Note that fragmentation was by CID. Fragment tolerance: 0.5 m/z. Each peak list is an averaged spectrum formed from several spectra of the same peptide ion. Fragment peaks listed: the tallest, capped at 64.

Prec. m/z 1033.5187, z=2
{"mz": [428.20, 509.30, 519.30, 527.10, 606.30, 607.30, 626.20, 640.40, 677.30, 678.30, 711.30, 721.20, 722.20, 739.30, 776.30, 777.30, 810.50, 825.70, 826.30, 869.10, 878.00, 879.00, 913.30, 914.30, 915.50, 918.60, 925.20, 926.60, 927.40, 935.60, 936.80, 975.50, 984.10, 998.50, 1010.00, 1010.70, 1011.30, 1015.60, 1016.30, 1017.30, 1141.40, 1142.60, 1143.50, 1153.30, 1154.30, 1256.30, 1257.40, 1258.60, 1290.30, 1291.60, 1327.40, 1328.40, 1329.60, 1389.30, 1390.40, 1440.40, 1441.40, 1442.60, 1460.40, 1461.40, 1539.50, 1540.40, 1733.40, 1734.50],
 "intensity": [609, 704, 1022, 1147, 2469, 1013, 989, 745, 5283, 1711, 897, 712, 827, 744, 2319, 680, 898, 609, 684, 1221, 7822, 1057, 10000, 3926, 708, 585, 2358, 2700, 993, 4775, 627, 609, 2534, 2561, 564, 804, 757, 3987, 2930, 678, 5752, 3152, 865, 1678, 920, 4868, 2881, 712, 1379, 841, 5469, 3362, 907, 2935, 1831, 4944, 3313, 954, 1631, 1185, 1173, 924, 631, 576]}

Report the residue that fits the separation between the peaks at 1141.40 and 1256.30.
Taking the difference yields 114.90, in agreement with aspartate (D), residue mass 115.03.

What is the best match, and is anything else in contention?
VPDSQVLADLDHVASWASR [very strong]

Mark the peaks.
b5+ (527.10) | y5+ (606.30) | y5+ isotope (607.30) | b6+ (626.20) | y6+ (677.30) | y6+ isotope (678.30) | a7+ (711.30) | b7-H2O+ (721.20) | b7-NH3+ (722.20) | b7+ (739.30) | y7+ (776.30) | y7+ isotope (777.30) | y16++ (878.00) | y8+ (913.30) | y8+ isotope (914.30) | b9+ (925.20) | y17++ (935.60) | y18++ (984.10) | y9-NH3+ (1011.30) | y10+ (1141.40) | y10+ isotope (1142.60) | b11+ (1153.30) | b11+ isotope (1154.30) | y11+ (1256.30) | y11+ isotope (1257.40) | b12+ (1290.30) | y12+ (1327.40) | y12+ isotope (1328.40) | b13+ (1389.30) | b13+ isotope (1390.40) | y13+ (1440.40) | y13+ isotope (1441.40) | b14+ (1460.40) | b14+ isotope (1461.40) | y14+ (1539.50) | y14+ isotope (1540.40) | b16+ (1733.40) | b16+ isotope (1734.50)

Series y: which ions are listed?
y5, y6, y7, y8, y10, y11, y12, y13, y14, y16, y17 and y18.